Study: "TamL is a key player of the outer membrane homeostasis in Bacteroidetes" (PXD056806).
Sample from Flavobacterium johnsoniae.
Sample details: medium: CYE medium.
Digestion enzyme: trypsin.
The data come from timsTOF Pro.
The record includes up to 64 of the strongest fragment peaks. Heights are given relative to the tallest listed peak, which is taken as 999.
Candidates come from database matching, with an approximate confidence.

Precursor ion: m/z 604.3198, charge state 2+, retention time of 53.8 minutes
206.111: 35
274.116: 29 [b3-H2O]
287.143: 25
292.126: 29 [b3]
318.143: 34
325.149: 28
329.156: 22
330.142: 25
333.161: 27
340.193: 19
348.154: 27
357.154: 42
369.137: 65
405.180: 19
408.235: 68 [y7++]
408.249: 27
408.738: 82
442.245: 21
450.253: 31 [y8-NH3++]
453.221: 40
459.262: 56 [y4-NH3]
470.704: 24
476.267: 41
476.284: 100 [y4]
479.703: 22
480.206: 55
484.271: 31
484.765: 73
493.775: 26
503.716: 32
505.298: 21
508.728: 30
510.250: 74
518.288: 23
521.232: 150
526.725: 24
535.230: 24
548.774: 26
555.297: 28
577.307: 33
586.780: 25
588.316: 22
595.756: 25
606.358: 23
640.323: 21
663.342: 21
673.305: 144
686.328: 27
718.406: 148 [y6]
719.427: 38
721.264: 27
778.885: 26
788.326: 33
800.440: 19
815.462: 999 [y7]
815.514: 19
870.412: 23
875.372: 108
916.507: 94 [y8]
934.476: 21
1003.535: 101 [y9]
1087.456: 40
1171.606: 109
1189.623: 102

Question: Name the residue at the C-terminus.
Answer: Arginine [R].

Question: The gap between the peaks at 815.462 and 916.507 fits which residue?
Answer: The observed gap, 101.045, agrees with the residue mass of threonine (T), 101.048.

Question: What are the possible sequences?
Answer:
1. GFSTPLEVTTR (prob. 99%)

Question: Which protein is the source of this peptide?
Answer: Glutamate--tRNA ligase (gltX, A5FL73), residues 370 to 380.

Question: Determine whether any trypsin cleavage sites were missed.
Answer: Zero missed sites.

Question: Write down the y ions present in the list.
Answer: y4, y6, y7, y8 and y9.